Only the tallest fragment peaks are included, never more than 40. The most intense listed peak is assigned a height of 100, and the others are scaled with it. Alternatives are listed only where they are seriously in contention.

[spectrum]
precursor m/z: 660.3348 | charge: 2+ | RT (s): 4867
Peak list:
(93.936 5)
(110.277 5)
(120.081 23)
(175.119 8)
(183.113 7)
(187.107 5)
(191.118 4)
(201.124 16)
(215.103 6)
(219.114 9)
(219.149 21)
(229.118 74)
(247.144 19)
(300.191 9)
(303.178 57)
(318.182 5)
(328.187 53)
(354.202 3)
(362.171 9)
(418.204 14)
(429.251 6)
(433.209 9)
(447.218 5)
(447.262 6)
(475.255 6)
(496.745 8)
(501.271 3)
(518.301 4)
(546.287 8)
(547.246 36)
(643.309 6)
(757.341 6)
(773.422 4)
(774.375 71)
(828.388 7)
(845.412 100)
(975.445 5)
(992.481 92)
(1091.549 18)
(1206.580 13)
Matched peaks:
- F immonium, 120.081
- y(1)+, 175.119
- internal-DV-CO, 187.107
- internal-FA-CO, 191.118
- a(2)+, 201.124
- internal-DV, 215.103
- internal-FA, 219.114
- internal-VF-CO, 219.149
- b(2)+, 229.118
- internal-VF, 247.144
- a(3)+, 300.191
- y(2)+, 303.178
- internal-VFA, 318.182
- b(3)+, 328.187
- internal-DVF, 362.171
- y(3)+, 418.204
- internal-DVFA, 433.209
- a(4)+, 447.262
- b(4)+, 475.255
- y(8)++, 496.745
- a(5)+, 518.301
- b(5)+, 546.287
- y(4)+, 547.246
- b(6)-NH3+, 643.309
- y(6)-NH3+, 757.341
- b(7)+, 773.422
- y(6)+, 774.375
- y(7)-NH3+, 828.388
- y(7)+, 845.412
- y(8)-NH3+, 975.445
- y(8)+, 992.481
- y(9)+, 1091.549
- y(10)+, 1206.580
Match: LDVFANLEDQR
P(correct): 0.99
Molecular formula: C57H90N16O20
Calculated mass: 1318.6517 Da
Intensity explained: 96%
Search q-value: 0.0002
Species: Pristionchus pacificus
Measured neutral mass: 1318.655 Da

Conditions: The study's record names Caenorhabditis briggsae and Pristionchus pacificus. The sample: material: whole animals (gravid adults); genotype: wild type; treatment: IgG control (rabbit IgG); time: adult; extract: immunoprecipitation. Digested with trypsin. MS2 spectra: HCD, acquired on Q Exactive Plus.